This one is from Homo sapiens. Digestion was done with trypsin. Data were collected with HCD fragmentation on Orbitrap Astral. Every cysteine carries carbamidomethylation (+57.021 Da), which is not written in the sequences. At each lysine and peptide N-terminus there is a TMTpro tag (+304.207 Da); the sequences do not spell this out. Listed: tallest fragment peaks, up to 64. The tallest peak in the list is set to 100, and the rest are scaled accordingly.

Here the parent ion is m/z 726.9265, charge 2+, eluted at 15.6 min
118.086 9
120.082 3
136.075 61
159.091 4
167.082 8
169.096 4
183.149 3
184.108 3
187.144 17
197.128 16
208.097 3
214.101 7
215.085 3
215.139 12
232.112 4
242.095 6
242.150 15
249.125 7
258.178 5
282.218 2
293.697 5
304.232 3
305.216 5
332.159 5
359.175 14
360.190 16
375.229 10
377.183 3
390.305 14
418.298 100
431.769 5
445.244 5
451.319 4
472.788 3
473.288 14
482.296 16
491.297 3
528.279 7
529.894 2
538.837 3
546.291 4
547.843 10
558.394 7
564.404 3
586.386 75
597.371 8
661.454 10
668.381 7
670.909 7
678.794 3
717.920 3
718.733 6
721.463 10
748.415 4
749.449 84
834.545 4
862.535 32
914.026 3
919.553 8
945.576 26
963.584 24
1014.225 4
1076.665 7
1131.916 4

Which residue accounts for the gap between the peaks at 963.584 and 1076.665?
A gap of 113.081 fits leucine or isoleucine (L/I), residue mass 113.084.

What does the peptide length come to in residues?
Residues: 10.

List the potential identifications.
- LPAYLTIQMV	0.99

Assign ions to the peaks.
m/z 118.086: y1+
m/z 136.075: Imm-Y
m/z 169.096: int(PA)
m/z 187.144: int(LT-CO)
m/z 197.128: int(LT-H2O)
m/z 215.139: int(LT)
m/z 242.150: int(IQ)
m/z 249.125: y2+
m/z 305.216: tag ion
m/z 332.159: int(PAY)
m/z 359.175: y3-H2O+
m/z 377.183: y3+
m/z 390.305: a1+
m/z 418.298: b1+
m/z 445.244: int(PAYL)
m/z 546.291: int(PAYLT)
m/z 558.394: a3+
m/z 586.386: b3+
m/z 717.920: parent-H2O++
m/z 749.449: b4+
m/z 862.535: b5+
m/z 945.576: b6-H2O+
m/z 963.584: b6+
m/z 1076.665: b7+

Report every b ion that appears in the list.
b1, b3, b4, b5, b6 and b7.